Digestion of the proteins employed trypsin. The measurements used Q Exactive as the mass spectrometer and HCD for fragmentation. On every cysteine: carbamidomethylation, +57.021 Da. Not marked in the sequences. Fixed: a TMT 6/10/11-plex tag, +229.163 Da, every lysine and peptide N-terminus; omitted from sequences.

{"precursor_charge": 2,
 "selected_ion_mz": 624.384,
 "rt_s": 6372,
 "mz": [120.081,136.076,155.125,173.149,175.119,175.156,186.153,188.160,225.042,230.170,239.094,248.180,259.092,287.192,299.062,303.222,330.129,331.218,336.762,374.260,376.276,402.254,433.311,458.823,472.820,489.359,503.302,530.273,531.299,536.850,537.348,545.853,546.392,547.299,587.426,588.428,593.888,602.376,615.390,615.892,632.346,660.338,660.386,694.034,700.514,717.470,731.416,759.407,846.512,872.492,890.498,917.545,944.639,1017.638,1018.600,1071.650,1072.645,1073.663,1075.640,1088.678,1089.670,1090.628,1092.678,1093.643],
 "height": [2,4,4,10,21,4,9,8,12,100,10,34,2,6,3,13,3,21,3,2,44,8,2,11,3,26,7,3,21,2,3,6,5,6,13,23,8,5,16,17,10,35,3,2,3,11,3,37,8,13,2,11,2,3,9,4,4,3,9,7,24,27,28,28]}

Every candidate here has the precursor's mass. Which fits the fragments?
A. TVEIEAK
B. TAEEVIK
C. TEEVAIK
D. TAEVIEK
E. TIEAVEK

Final answer: B, TAEEVIK. Counting the matched b and y ions gives 4 for A, 12 for B, 6 for C, 8 for D and 4 for E.

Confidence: confident
Assigned peaks:
y1 +K	376.276
y2 +I	489.359
y3 +V	588.428
y4 +E	717.470
y5 +E	846.512
y6 +A	917.545
b1 +T	331.218
b2 +A	402.254
b3 +E	531.299
b4 +E	660.338
b5 +V	759.407
b6 +I	872.492
a1	303.222
a2	374.260
a3	503.302
a4	632.346
a5	731.416
internal AEE	330.129
whole tag	230.170